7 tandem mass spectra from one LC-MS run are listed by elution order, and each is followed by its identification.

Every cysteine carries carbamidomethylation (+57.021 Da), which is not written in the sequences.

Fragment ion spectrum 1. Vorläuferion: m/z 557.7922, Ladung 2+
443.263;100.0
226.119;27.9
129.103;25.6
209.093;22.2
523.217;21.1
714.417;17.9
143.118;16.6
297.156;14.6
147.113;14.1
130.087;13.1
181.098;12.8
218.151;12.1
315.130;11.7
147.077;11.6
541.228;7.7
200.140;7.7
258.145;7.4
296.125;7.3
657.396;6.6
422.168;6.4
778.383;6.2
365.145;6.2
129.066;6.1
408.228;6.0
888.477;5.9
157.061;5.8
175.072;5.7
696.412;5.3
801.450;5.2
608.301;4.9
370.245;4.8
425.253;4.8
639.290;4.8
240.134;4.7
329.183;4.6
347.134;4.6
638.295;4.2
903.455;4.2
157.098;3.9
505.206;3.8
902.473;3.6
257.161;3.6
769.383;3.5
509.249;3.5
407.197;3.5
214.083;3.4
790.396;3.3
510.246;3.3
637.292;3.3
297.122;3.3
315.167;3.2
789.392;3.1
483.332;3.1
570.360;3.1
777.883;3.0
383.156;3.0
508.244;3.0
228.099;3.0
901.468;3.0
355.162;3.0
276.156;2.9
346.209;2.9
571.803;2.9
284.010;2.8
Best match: EPSSGTIPQAK (almost certain)
Modifications: none
Error: +2.9 ppm
Explained intensity: 62%
Backbone bonds with an ion: 8 of 10
Stretches of unproven order: E1-P2, T6-I7
Peak annotations:
y4+ 443.26
internal PQ 226.12
y1-H2O+ 129.10
b2-H2O+ 209.09
y7+ 714.42
internal PQA 297.16
y1+ 147.11
y1-NH3+ 130.09
y2+ 218.15
internal SS-CO 147.08
b6-H2O+ 541.23
y2-H2O+ 200.14
b3-H2O+ 296.13
y6+ 657.40
y9+ 888.48
internal SS-H2O 157.06
internal SS 175.07
y7-H2O+ 696.41
y8+ 801.45
y4-H2O+ 425.25
y3-NH3+ 329.18
b8+ 769.38
b4-H2O+ 383.16
y3+ 346.21

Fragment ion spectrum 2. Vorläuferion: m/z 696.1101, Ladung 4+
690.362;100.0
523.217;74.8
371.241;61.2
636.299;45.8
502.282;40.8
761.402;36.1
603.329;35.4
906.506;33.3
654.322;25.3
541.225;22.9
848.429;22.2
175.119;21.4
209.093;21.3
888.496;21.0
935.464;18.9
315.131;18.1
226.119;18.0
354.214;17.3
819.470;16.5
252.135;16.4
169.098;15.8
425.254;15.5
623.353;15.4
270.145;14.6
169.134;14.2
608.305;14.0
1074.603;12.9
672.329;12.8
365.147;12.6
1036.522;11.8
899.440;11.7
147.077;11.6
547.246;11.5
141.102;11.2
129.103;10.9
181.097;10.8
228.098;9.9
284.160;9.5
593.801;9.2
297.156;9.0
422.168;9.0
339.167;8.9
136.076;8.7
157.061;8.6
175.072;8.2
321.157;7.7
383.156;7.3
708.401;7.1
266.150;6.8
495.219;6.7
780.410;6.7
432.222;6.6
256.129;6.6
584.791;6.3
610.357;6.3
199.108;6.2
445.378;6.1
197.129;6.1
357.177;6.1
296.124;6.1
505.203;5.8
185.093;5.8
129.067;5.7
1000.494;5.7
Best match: EPSSGTIPQAKPTPVSPATSSASTMPVR (highly likely)
Modifications: none
Error: +3.5 ppm
Explained intensity: 61%
Backbone bonds with an ion: 10 of 27
Stretches of unproven order: E1-I7, P8-A18, P26-V27
Peak annotations:
y6+ 690.36
y3+ 371.24
y4+ 502.28
y7+ 761.40
y5+ 603.33
b6-H2O+ 541.23
y8+ 848.43
y1+ 175.12
b2-H2O+ 209.09
y9+ 935.46
internal PQ 226.12
y3-NH3+ 354.21
internal PAT-H2O 252.14
internal PA 169.10
internal PQAK 425.25
internal PQAKPT 623.35
internal PAT 270.15
internal PV-CO 169.13
b7+ 672.33
y10+ 1036.52
internal SS-CO 147.08
internal PA-CO 141.10
internal PVS 284.16
y12-H2O++ 593.80
internal PQA 297.16
internal SS-H2O 157.06
internal SS 175.07
b4-H2O+ 383.16
internal PVS-H2O 266.15
b16-H2O++ 780.41
internal SPA 256.13
a2+ 199.11
internal PV 197.13
internal SPAT 357.18
b3-H2O+ 296.12
internal PS 185.09

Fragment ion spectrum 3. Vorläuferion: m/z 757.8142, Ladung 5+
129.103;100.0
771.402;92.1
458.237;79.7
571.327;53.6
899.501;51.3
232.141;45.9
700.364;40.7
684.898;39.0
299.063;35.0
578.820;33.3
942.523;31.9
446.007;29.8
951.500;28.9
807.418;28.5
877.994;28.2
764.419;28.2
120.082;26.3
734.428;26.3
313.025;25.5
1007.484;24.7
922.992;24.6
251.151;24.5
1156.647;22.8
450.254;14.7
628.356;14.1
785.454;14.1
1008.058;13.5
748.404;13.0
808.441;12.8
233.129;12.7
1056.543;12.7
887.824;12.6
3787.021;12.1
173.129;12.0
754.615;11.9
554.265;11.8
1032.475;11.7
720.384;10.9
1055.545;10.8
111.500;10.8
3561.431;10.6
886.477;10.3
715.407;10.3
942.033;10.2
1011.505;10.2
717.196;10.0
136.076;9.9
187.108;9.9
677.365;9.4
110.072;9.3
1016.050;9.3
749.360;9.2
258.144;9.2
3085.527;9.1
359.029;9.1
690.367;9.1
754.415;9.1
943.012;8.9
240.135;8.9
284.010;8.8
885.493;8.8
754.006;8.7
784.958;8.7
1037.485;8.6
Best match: VSTEHTNNKIEKIYIMKADTVIVGTVKAELPEGR at M+1 (highly likely)
Modifications: none
Explained intensity: 51%
Backbone bonds with an ion: 16 of 33
Stretches of unproven order: V1-S2, T3-H5, T6-K9, I10-M16, A18-D19, G24-V26, P31-E32, G33-R34
Peak annotations:
y7+ 771.40
y4+ 458.24
y5+ 571.33
y8+ 899.50
y2+ 232.14
y6+ 700.36
y13++ 684.90
y11++ 578.82
b16++ 951.50
y17++ 877.99
y14++ 734.43
y11+ 1156.65
y8++ 450.25
y12++ 628.36
y15++ M+1 785.45
b5+ 554.27
y18++ 942.03
b9+ 1011.51
imm(Y) 136.08
b2+ 187.11
b17+++ 677.37
imm(H) 110.07
internal EK 258.14
internal EK-H2O 240.14
precursor-H2O^5 754.01
y15++ 784.96

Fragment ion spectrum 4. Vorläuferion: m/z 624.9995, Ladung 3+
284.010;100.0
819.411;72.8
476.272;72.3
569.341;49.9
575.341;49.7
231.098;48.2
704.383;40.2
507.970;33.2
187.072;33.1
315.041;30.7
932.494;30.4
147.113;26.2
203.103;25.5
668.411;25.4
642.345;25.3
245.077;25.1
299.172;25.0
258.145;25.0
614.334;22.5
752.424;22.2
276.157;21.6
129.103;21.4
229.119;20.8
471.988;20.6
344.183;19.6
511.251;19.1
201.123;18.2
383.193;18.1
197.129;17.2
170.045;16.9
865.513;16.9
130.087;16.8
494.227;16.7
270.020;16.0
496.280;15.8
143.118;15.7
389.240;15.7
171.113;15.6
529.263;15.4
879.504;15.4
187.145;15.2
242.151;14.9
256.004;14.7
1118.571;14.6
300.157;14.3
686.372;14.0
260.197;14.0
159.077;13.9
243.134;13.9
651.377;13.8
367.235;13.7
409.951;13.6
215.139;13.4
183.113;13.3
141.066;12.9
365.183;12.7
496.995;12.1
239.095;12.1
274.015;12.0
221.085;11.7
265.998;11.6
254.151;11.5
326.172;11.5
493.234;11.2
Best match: TELQGLIGQ(deam)LDEVSLEK (almost certain)
Modifications: deamidation on Q9
Error: +2.1 ppm
Explained intensity: 42%
Backbone bonds with an ion: 12 of 16
Stretches of unproven order: T1-E2, Q4-G5, I7-Q9
Peak annotations:
y7+ 819.41
y4+ 476.27
y5+ 575.34
b2+ 231.10
y6+ 704.38
y8+ 932.49
y1+ 147.11
a2+ 203.10
b6+ 642.35
internal LQG 299.17
y2-H2O+ 258.15
y2+ 276.16
y1-H2O+ 129.10
b3+ 344.18
b5-H2O+ 511.25
y1-NH3+ 130.09
y3+ 389.24
b5+ 529.26
internal IGQ(deam) 300.16
y6-H2O+ 686.37
b3-H2O+ 326.17

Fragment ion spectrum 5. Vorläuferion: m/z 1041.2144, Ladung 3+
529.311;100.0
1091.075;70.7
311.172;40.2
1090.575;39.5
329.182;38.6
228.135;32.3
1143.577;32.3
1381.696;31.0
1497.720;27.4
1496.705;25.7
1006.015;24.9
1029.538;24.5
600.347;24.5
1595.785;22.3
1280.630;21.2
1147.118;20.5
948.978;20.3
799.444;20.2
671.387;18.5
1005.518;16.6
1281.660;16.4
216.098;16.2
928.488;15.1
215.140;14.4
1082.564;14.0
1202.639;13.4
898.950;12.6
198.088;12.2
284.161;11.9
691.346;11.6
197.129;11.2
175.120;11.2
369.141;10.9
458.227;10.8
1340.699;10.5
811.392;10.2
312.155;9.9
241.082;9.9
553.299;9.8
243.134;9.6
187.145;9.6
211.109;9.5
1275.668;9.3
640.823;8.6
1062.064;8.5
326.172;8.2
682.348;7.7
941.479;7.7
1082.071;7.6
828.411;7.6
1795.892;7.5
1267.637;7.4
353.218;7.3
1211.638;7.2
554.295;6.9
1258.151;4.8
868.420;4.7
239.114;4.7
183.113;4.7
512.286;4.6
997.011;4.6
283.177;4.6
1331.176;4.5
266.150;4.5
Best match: INTLEEQLGLLTSIVDTHNTEQAAPSGLR at M+1 (highly likely)
Modifications: none
Explained intensity: 87%
Backbone bonds with an ion: 21 of 28
Stretches of unproven order: I1-N2, L4-E5, E6-Q7, S13-I14, P25-L28
Peak annotations:
y5+ 529.31
y21++ M+1 1091.08
b3-H2O+ 311.17
y21++ 1090.58
b3+ 329.18
b2+ 228.14
y11+ 1143.58
y13+ 1381.70
y14+ M+1 1497.72
y14+ 1496.71
y19++ M+1 1006.02
y10+ 1029.54
y6+ 600.35
y15+ 1595.79
y12+ 1280.63
y22++ 1147.12
y18++ 948.98
y8+ 799.44
y7+ 671.39
y19++ 1005.52
internal NT 216.10
y9+ 928.49
internal TL 215.14
y21-NH3++ M+1 1082.56
y23-NH3++ 1202.64
internal NT-H2O 198.09
y13++ 691.35
internal TL-H2O 197.13
y1+ 175.12
internal NTLE 458.23
b7-NH3+ 811.39
b3-NH3+ 312.16
b5-H2O+ 553.30
internal LE 243.13
internal TL-CO 187.15
b2-NH3+ 211.11
y24++ 1275.67
y12++ 640.82
y20++ 1062.06
b6-H2O+ 682.35
y21-NH3++ 1082.07
b7+ 828.41
y17+ 1795.89
internal TH 239.11
y5-NH3+ 512.29
y19-NH3++ 997.01
y25-H2O++ 1331.18

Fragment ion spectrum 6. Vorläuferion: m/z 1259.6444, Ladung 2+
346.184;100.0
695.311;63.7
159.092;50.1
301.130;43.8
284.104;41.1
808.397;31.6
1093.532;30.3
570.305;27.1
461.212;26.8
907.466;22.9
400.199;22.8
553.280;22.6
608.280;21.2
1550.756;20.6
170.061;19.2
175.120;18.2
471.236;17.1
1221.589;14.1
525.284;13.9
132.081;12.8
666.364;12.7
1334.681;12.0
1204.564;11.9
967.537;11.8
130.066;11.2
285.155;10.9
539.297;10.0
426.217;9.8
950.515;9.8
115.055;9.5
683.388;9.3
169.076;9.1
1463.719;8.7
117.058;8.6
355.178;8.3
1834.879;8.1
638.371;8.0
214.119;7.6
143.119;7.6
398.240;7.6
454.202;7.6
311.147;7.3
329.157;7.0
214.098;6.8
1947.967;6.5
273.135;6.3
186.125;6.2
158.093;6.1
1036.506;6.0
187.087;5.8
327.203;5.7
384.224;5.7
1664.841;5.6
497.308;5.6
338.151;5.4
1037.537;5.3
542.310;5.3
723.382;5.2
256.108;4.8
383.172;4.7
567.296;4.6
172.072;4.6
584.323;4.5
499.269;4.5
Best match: AVWNVLGNLSEIQGEVLSFDGNR at M+1 (highly likely)
Modifications: none
Explained intensity: 76%
Backbone bonds with an ion: 16 of 22
Stretches of unproven order: A1-N4, G7-L9, G21-N22
Peak annotations:
y3+ 346.18
y6+ 695.31
imm(W) 159.09
internal WN 301.13
y7+ 808.40
y10+ 1093.53
b5+ 570.31
y4+ 461.21
y8+ 907.47
internal VWN 400.20
b5-NH3+ 553.28
y5+ 608.28
y14+ 1550.76
y1+ 175.12
b4+ 471.24
y11+ 1221.59
b6-NH3+ 666.36
y12+ 1334.68
y11-NH3+ 1204.56
b9+ 967.54
internal LGN 285.16
b9-NH3+ 950.52
b6+ 683.39
y13+ 1463.72
internal NV 214.12
a2+ 143.12
internal LGNL 398.24
y3-NH3+ 329.16
y18+ 1947.97
internal WN-CO 273.14
internal NV-CO 186.13
y1-NH3+ 158.09
y9+ 1036.51
internal NVL 327.20
internal NVLG 384.22
b10-NH3+ 1037.54
a5+ 542.31
b7-NH3+ 723.38
internal GN 172.07
internal VWNV 499.27

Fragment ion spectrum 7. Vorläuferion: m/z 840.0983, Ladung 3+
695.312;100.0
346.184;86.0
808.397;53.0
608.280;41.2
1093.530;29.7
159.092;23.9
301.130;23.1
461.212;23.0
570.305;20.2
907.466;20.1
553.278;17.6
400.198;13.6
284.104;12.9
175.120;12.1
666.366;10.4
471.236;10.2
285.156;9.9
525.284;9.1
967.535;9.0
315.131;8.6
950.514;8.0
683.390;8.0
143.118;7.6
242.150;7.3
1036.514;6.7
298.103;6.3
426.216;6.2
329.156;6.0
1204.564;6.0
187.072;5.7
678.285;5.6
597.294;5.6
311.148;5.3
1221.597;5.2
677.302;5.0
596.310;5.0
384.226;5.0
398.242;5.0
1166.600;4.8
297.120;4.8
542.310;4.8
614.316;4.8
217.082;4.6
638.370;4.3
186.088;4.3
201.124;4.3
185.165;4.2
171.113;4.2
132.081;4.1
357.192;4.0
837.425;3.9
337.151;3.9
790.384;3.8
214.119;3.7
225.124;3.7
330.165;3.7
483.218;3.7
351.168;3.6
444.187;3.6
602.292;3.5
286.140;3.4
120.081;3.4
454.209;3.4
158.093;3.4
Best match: AVWNVLGNLSEIQGEVLSFDGNR at M+1 (highly likely)
Modifications: none
Explained intensity: 88%
Backbone bonds with an ion: 16 of 22
Stretches of unproven order: A1-V2, G7-L9, S10-I12, G21-N22
Peak annotations:
y6+ 695.31
y3+ 346.18
y7+ 808.40
y5+ 608.28
y10+ 1093.53
imm(W) 159.09
internal WN 301.13
y4+ 461.21
b5+ 570.31
y8+ 907.47
b5-NH3+ 553.28
internal VWN 400.20
y1+ 175.12
b6-NH3+ 666.37
b4+ 471.24
internal LGN 285.16
b9+ 967.54
internal QGE 315.13
b9-NH3+ 950.51
b6+ 683.39
a2+ 143.12
internal IQ 242.15
y9+ 1036.51
y3-NH3+ 329.16
y11-NH3+ 1204.56
internal GE 187.07
y6-NH3+ 678.29
y11+ 1221.60
y6-H2O+ 677.30
internal NVLG 384.23
internal LGNL 398.24
internal QGE-H2O 297.12
a5+ 542.31
internal SE 217.08
internal QG 186.09
internal LS 201.12
b2+ 171.11
b3+ 357.19
b8-NH3+ 837.43
y7-H2O+ 790.38
internal NV 214.12
internal LSE 330.17
y4-NH3+ 444.19
y11-H2O++ 602.29
internal GEV 286.14
imm(F) 120.08
b4-NH3+ 454.21
y1-NH3+ 158.09

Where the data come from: The sample was sourced from Homo sapiens. Peptides were generated by digestion with trypsin. MS2 fragmentation method: HCD.